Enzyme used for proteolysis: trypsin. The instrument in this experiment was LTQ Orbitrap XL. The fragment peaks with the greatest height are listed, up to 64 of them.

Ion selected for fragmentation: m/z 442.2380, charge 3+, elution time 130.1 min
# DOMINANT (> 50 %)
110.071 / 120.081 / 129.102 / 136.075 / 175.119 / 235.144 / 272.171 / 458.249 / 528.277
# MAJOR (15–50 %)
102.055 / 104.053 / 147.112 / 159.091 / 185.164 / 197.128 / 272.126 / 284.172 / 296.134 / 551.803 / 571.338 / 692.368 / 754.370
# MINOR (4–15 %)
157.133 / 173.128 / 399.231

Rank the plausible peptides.
RLEEPELWPR
ID confidence: 0.99

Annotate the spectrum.
b4 528.277, y1 175.119, y3 458.249, y2 272.171, y4 571.338, b6 754.370, immonium W 159.091, immonium E 102.055, b3 399.231

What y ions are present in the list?
y1, y2, y3 and y4.